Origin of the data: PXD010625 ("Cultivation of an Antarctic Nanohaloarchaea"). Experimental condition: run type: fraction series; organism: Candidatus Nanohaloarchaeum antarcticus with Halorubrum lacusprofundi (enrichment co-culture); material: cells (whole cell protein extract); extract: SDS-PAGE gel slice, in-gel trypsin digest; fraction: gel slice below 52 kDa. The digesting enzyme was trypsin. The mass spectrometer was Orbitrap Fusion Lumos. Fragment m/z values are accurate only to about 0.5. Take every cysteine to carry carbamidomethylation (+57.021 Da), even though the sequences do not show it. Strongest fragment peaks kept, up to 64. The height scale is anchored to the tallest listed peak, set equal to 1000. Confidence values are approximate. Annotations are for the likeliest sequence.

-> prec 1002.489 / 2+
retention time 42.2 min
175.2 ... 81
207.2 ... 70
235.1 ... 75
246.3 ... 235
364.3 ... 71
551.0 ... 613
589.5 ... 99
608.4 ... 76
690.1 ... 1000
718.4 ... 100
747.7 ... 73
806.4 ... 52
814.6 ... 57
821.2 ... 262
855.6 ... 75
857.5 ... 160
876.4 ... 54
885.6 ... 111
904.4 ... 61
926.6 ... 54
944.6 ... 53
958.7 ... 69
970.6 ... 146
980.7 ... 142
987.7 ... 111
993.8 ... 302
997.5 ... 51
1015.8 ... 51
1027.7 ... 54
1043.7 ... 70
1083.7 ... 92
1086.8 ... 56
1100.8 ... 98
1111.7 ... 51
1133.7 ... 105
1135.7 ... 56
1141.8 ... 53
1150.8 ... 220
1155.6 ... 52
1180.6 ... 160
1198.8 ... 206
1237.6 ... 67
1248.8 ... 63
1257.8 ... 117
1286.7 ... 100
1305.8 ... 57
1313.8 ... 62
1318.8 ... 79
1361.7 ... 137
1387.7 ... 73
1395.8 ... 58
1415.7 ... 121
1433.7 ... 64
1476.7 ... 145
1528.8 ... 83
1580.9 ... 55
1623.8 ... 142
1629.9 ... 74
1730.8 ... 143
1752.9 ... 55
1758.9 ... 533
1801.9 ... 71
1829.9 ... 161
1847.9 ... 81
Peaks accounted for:
175.2	y1
246.3	y2
589.5	y5
718.4	y6
987.7	y8
1100.8	y9
551.0	y9 2+
690.1	y11 2+
747.7	y12 2+
821.2	y13 2+
885.6	y14 2+
235.1	b2
364.3	b3
904.4	b7
1286.7	b10
1415.7	b11
1528.8	b12
1629.9	b13
1758.9	b14
1829.9	b15
857.5	y7-NH3
970.6	y8-NH3
1083.7	y9-NH3
1198.8	y10-NH3
1361.7	y11-NH3
1476.7	y12-NH3
1623.8	y13-NH3
1752.9	y14-NH3
207.2	a2
876.4	a7
1387.7	a11
1730.8	a14
1801.9	a15
993.8	prec-H2O 2+
Ranking:
  SFEFDYDLLRELTEAR: almost certain
Mods: none
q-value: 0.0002
Neutral mass: 2002.963 Da
Residues whose order the peaks leave open: S1-F2, Y6-D7, L9-R10